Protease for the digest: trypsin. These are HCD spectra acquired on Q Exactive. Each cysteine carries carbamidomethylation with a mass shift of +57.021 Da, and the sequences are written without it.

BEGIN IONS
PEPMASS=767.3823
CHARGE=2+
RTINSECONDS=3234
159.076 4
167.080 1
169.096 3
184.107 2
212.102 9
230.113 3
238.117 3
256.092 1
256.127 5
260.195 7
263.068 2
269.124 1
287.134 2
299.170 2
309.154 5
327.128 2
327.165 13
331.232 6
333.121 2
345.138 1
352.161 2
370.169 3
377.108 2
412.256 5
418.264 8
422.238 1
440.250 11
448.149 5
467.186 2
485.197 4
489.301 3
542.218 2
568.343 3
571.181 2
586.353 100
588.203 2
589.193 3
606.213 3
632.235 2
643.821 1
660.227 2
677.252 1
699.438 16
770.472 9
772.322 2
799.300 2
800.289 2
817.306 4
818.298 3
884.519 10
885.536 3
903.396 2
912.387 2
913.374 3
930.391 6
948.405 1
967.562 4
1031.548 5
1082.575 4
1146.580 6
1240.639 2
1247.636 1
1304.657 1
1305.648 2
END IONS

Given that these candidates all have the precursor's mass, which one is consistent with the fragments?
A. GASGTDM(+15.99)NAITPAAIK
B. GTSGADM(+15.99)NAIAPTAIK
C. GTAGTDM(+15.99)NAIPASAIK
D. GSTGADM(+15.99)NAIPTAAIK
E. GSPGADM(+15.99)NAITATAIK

Option C. Count the b and y ions that match: 2 for A, 3 for B, 16 for C, 2 for D and 7 for E.

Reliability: 99%
Annotated peaks: y6 586.353, y7 699.438, PASA internal 327.165, PASAI internal 440.250, y9 884.519, y8 770.472, b3-H2O 212.102, y4 418.264, y2 260.195, y11 1146.580, b10-H2O 930.391, y3 331.232, DM(+15.99)NA internal 448.149, y10 1031.548, PAS internal 256.127, y11-CH4SO 1082.575, b9-H2O 817.306, b6-H2O 485.197, b2 159.076, b5-H2O 370.169, PAS-H2O internal 238.117, PA internal 169.096, b9-NH3 818.298, b3 230.113, y5 489.301, y6-H2O 568.343, M(+15.99)NA internal 333.121, NAI internal 299.170, DM(+15.99) internal 263.068, b7-H2O 632.235, b4 287.134, b4-H2O 269.124, b10 948.405, y12 1247.636, y13 1304.657, AGTD internal 345.138, y13-H2O^2 643.821